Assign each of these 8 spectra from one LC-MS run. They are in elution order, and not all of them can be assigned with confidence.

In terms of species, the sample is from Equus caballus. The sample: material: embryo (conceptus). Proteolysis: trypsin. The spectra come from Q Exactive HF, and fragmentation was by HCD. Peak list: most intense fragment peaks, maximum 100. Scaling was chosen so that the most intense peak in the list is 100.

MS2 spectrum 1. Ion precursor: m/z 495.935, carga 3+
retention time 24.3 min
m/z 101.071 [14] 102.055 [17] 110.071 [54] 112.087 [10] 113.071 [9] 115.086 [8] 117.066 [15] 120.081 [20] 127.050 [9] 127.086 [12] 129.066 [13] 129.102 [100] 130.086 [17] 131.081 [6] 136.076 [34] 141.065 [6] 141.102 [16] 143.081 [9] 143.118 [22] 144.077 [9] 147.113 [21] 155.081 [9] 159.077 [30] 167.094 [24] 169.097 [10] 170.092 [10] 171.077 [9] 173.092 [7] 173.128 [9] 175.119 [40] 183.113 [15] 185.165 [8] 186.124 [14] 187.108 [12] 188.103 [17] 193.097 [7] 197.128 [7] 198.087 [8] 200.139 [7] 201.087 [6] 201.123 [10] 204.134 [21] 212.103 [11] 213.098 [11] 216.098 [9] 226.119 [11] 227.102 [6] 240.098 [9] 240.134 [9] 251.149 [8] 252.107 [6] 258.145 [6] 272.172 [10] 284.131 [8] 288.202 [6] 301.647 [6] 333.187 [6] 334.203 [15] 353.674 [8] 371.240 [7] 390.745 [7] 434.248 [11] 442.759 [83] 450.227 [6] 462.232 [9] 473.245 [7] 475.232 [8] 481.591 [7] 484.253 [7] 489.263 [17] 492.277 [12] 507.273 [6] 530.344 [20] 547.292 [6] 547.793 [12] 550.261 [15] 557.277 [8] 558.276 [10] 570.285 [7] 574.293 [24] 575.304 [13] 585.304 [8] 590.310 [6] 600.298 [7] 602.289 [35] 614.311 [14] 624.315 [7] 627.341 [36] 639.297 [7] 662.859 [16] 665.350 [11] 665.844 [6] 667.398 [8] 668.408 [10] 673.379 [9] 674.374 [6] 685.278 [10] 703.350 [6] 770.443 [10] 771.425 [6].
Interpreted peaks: y1 +R = 175.12; y2 +P = 272.17; y3 +V = 371.24; y3++ = 186.12; y7++ = 442.76; y8++ +E = 507.27; b2 +[Carbamidomethyl]-SA = 216.10; b4 +TR = 473.25; b5 +E = 602.29; b5++ = 301.65; b9++ = 558.28; y5-NH3 = 673.38; y7-NH3++ = 434.25; y10-NH3++ = 627.34; y11-NH3++ = 662.86; b2-H2O = 198.09; a1 = 117.07; a2 = 188.10; a5 = 574.29; TREP internal = 484.25; immonium E = 102.06; immonium R-NH3 = 112.09; immonium Y = 136.08
Best candidate: [Carbamidomethyl]-SATREPPYRVPR, tentative, 55%

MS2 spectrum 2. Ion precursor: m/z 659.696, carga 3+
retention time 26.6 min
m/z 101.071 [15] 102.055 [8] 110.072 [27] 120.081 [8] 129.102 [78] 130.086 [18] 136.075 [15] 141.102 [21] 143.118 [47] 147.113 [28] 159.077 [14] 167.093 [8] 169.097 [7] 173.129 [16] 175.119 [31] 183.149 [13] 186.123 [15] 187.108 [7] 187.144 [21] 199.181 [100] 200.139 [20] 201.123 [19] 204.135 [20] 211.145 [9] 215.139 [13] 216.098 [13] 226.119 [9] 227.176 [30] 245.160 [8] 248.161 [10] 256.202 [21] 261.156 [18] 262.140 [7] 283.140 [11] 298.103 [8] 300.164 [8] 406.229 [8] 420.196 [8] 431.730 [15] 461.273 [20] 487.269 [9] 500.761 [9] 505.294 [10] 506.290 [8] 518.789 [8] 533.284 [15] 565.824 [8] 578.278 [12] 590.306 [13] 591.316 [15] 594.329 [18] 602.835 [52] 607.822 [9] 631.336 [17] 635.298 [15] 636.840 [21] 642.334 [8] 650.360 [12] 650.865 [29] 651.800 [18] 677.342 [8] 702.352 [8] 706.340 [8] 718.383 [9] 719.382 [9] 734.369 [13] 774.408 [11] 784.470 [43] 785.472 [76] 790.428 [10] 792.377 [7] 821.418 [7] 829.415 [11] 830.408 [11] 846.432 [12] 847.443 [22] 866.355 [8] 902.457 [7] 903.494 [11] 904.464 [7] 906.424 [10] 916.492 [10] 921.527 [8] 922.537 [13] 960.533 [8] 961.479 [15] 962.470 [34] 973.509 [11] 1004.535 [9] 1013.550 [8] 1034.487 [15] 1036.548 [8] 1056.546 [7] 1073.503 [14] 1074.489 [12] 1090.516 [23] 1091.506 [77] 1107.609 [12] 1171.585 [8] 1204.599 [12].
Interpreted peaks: y1 +K = 147.11; y2 +T = 248.16; y4 +SA = 406.23; y5 +D[Carbamidomethyl] = 578.28; y6 +G = 635.30; y7 +V = 734.37; y8 +L = 847.44; y9 +L = 960.53; b8 = 916.49; b10++ +TL = 565.82; y1-H2O = 129.10; y1-NH3 = 130.09; y11-NH3++ = 591.32; b2-NH3 = 211.15; b9-NH3++ = 500.76; immonium E = 102.06; immonium H = 110.07
Best candidate: KVLEHTAHTLLVGD[Carbamidomethyl]SATK, speculative, 10%; alternatively KVLEHTAH[Carbamidomethyl]TLLVGDSATK, speculative, 10%; alternatively KVLEH[Carbamidomethyl]TAHTLLVGDSATK, speculative, 10%; alternatively KVLE[Carbamidomethyl]HTAHTLLVGDSATK, speculative, 5%
Same sequence; the site is what is uncertain.

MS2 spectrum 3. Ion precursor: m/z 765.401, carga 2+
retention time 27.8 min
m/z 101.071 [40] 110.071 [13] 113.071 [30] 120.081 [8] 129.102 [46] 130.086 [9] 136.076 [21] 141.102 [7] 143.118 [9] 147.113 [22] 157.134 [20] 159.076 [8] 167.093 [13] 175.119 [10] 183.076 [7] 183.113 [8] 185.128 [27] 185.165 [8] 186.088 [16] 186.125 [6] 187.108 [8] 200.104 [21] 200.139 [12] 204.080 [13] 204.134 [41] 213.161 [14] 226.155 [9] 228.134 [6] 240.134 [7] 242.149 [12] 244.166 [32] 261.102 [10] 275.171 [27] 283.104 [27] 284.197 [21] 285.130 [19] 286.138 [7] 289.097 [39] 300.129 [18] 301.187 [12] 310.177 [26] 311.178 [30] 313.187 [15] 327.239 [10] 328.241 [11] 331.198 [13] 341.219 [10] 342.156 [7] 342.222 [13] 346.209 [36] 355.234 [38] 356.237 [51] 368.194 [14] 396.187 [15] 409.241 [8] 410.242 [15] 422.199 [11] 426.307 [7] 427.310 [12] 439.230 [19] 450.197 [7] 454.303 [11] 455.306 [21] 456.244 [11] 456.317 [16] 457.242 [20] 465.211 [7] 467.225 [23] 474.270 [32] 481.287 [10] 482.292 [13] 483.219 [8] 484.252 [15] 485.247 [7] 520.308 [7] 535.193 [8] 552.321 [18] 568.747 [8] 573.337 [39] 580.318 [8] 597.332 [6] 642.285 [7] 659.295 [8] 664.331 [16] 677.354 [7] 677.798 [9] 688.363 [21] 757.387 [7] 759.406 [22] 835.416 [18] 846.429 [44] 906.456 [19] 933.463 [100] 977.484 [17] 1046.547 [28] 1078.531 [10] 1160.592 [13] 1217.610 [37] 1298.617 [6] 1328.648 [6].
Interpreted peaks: nothing assigned
Best candidate: no peptide assigned

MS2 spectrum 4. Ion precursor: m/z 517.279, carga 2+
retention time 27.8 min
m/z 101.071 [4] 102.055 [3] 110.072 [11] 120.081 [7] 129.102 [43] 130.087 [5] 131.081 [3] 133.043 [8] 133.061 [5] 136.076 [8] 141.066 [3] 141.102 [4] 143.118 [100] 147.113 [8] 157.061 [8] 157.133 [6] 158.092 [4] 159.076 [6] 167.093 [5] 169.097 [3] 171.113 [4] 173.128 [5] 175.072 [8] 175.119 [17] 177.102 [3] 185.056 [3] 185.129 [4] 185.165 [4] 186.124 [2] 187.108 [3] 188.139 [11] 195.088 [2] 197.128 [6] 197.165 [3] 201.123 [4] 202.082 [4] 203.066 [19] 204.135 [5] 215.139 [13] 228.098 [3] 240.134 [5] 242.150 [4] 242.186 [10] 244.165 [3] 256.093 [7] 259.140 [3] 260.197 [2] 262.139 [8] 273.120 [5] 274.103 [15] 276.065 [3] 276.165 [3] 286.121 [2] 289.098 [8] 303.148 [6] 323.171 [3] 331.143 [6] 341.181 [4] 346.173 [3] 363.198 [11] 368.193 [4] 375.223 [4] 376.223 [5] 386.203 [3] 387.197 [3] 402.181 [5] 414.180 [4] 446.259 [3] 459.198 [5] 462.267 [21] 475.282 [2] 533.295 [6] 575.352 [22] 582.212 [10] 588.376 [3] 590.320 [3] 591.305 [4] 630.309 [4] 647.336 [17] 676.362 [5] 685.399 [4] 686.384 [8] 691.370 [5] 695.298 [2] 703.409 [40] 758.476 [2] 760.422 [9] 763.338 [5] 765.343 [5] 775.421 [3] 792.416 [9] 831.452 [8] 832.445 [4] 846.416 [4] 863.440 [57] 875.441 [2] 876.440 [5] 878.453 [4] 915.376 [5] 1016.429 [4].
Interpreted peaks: y1 +R = 175.12; y2 +T = 276.17; y3 +S = 363.20; y4 +V = 462.27; y5 +I = 575.35; y6 +Q = 703.41; y7 +C[Carbamidomethyl] = 863.44; b1 +[Carbamidomethyl]-I = 171.11; b2 +C[Carbamidomethyl] = 331.14; b3 +Q = 459.20; y1-NH3 = 158.09; y2-NH3 = 259.14; y3-NH3 = 346.17; y6-H2O = 685.40; y6-NH3 = 686.38; y7-NH3 = 846.42; a1 = 143.12; a2 = 303.15; VS-H2O internal = 169.10; VS internal = 187.11; QI internal = 242.15; C[Carbamidomethyl]Q internal = 289.10; C[Carbamidomethyl]QI internal = 402.18; immonium Q = 101.07; immonium C(cam) = 133.04
Best candidate: [Carbamidomethyl]-IC[Carbamidomethyl]QIVSTR, good, 85%
Monoisotopic mass: 1032.5386 Da
Share of listed intensity explained: 44%

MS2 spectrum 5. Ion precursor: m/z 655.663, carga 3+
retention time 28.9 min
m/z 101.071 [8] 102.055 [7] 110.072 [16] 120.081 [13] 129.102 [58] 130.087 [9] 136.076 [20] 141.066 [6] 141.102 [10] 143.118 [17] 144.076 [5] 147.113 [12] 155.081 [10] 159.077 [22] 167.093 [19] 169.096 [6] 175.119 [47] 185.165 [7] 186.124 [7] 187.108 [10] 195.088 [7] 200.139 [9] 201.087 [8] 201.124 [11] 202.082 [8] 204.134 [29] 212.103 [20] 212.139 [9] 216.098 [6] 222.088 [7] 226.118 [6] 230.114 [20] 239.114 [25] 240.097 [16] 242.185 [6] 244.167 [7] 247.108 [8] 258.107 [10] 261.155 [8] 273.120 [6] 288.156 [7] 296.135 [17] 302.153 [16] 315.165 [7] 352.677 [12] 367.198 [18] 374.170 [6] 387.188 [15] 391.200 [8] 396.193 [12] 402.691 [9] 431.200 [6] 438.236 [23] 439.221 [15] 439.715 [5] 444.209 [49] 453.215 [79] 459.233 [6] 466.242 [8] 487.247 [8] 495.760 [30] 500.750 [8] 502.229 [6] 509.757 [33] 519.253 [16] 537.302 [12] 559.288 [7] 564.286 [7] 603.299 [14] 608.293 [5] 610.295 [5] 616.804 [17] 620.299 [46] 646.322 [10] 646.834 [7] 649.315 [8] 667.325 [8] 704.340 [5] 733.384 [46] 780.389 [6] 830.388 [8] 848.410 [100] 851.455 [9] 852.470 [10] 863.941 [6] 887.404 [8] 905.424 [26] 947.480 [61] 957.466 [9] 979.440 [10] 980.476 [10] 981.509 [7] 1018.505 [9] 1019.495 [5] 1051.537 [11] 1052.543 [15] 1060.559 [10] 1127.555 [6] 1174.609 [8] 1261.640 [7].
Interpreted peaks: y1 +R = 175.12; y4 +QTD = 519.25; y5 +T = 620.30; y6 +L = 733.38; y6++ = 367.20; y7 +D = 848.41; y8 +V = 947.48; y9 +I = 1060.56; y10 +N = 1174.61; y11 +S = 1261.64; y15++ = 863.94; b2 +TH = 239.11; b3 +G = 296.14; b5 +IH[Carbamidomethyl] = 603.30; b5++ = 302.15; b6 +T = 704.34; b6++ = 352.68; b7++ +S = 396.19; b8 +N = 905.42; b8++ = 453.22; b9 +I = 1018.51; b9++ = 509.76; b10++ +V = 559.29; b11++ +D = 616.80; y2-NH3 = 273.12; y3-NH3 = 374.17; y4-NH3 = 502.23; b7-H2O++ = 387.19; b8-H2O = 887.40; b8-H2O++ = 444.21; b9-H2O++ = 500.75; b11-NH3++ = 608.29; HG-CO internal = 167.09; HG internal = 195.09; SN internal = 202.08; TQ-H2O internal = 212.10; TQ internal = 230.11; SNI internal = 315.17; GIH[Carbamidomethyl]T internal = 466.24; immonium Q = 101.07; immonium H = 110.07
Best candidate: THGIH[Carbamidomethyl]TSNIVDLTQTDR, tentative, 60%

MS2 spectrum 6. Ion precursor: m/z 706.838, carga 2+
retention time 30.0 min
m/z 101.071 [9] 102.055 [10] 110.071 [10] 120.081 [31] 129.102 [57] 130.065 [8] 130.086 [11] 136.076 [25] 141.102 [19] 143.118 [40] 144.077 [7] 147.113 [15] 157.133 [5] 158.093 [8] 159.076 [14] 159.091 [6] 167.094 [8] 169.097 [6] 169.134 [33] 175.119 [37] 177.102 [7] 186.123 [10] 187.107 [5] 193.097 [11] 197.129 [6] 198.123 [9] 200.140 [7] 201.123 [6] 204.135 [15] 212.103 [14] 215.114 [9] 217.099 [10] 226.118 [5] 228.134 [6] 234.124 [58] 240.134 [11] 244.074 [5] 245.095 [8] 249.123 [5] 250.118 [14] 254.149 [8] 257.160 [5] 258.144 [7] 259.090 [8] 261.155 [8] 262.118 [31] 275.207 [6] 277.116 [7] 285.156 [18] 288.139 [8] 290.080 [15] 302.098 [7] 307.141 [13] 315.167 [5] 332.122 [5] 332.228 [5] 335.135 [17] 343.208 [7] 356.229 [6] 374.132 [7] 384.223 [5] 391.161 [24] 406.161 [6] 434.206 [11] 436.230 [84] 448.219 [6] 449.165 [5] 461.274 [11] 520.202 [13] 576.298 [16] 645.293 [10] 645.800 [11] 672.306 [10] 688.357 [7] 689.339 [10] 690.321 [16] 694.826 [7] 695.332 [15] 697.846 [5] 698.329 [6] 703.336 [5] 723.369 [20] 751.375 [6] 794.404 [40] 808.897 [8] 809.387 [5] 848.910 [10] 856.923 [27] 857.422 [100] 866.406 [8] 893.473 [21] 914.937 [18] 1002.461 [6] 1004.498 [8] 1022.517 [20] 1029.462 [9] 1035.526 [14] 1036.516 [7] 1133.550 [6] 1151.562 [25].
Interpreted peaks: y1 +K = 147.11; y2 +K = 275.21; y3 +E[Carbamidomethyl] = 461.27; y4 +D = 576.30; y5 +F = 723.37; y6 +A = 794.40; y7 +V = 893.47; y8 +E = 1022.52; y9 +E = 1151.56; b2 +NF = 262.12; b3 +E = 391.16; b4 +E = 520.20; y1-H2O = 129.10; y1-NH3 = 130.09; y8-H2O = 1004.50; y9-H2O = 1133.55; b2-NH3 = 245.10; b3-NH3 = 374.13; b6-H2O = 672.31; a2 = 234.12; parent-NH3++ = 698.33; FEE internal = 406.16; FDE[Carbamidomethyl] internal = 449.17; immonium E = 102.06; immonium F = 120.08
Best candidate: NFEEVAFDE[Carbamidomethyl]KK, tentative, 50%; alternatively NFEEVAFDEK[Carbamidomethyl]K, speculative, 20%
Same sequence; the site is what is uncertain.

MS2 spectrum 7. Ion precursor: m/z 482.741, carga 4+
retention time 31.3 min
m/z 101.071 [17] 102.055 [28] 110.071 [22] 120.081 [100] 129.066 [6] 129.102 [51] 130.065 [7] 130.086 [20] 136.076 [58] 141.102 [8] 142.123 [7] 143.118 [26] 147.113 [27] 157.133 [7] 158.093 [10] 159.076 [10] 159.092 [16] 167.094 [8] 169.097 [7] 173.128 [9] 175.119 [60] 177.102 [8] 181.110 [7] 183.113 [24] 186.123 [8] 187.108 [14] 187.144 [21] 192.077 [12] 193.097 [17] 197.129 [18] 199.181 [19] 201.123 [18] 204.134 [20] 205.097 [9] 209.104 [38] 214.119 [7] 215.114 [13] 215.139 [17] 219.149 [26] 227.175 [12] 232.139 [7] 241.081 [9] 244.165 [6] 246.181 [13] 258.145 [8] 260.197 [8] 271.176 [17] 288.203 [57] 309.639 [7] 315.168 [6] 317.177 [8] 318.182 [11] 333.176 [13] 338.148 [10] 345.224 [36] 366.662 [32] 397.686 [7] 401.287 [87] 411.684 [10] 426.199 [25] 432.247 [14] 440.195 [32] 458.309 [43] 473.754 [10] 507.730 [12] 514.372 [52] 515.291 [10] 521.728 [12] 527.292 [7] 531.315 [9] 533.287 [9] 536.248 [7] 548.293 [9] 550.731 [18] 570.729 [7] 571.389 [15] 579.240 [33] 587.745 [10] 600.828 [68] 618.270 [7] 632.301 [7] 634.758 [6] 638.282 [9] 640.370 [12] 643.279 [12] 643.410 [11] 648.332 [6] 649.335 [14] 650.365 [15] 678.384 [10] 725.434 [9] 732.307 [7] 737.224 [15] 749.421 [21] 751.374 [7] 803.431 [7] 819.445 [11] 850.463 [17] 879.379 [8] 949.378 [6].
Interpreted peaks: y1 +R = 175.12; y2 +L = 288.20; y3 +I = 401.29; y4 +L = 514.37; y5 +E = 643.41; b2 +AH = 209.10; b5 +NTH[Carbamidomethyl] = 618.27; b5++ = 309.64; b6 +N = 732.31; b6++ = 366.66; b7 +F = 879.38; b7++ = 440.20; b8++ +Y = 521.73; b9++ +D = 579.24; b10++ +Q = 643.28; y1-NH3 = 158.09; y2-NH3 = 271.18; b9-NH3++ = 570.73; b10-NH3++ = 634.76; a2 = 181.11; immonium Q = 101.07; immonium E = 102.06; immonium H = 110.07; immonium F = 120.08; immonium Y = 136.08
Best candidate: AHNTH[Carbamidomethyl]NFYDQELILR, fair, 70%

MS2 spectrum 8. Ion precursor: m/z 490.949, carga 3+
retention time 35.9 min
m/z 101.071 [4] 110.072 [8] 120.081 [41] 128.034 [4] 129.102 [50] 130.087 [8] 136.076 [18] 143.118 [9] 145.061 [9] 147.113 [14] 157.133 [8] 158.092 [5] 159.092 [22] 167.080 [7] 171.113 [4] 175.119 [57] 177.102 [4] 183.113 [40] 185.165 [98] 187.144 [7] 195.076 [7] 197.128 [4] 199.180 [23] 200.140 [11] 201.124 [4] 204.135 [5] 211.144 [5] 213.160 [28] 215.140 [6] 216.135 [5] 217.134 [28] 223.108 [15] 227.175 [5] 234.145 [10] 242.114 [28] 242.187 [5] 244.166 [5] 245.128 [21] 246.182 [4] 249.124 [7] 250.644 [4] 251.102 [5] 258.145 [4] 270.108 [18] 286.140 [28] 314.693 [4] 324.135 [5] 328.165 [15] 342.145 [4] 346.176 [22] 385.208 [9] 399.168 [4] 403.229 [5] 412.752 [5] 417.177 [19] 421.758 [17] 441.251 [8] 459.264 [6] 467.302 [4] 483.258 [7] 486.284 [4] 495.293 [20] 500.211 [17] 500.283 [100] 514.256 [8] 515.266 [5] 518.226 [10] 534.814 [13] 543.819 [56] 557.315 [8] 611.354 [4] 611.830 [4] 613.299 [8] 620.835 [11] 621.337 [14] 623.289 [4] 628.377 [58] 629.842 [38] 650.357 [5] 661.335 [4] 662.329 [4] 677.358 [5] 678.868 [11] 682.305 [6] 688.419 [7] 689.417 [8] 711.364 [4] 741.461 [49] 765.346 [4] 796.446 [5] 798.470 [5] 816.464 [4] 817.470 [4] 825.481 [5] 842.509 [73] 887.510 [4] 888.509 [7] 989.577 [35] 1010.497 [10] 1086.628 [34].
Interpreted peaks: y1 +R = 175.12; y3 +LD = 403.23; y4 +P = 500.28; y4++ = 250.64; y5 +K = 628.38; y5++ = 314.69; y6 +I = 741.46; y7 +T = 842.51; y7++ = 421.76; y8 +F = 989.58; y8++ = 495.29; y9 +P = 1086.63; y9++ = 543.82; y10++ +D[Carbamidomethyl] = 629.84; b2 +VL = 213.16; b3 +D[Carbamidomethyl] = 385.21; b8++ = 486.28; y1-NH3 = 158.09; y4-NH3 = 483.26; y5-NH3 = 611.35; y7-NH3 = 825.48; y7-H2O++ = 412.75; y10-H2O++ = 620.84; a2 = 185.17; TI-CO internal = 187.14; TI-H2O internal = 197.13; PL internal = 211.14; TI internal = 215.14; PF-CO internal = 217.13; D[Carbamidomethyl]P-CO internal = 242.11; IK internal = 242.19; PF internal = 245.13; FT internal = 249.12; LD[Carbamidomethyl]-CO internal = 258.15; D[Carbamidomethyl]P internal = 270.11; LD[Carbamidomethyl] internal = 286.14; PFT-H2O internal = 328.17; PFT internal = 346.18; D[Carbamidomethyl]PF internal = 417.18; D[Carbamidomethyl]PFT internal = 518.23; immonium F = 120.08; y10-H2O++ 13C = 621.34
Best candidate: VLD[Carbamidomethyl]PFTIKPLDR, good, 90%
Monoisotopic mass: 1469.8242 Da
Share of listed intensity explained: 67%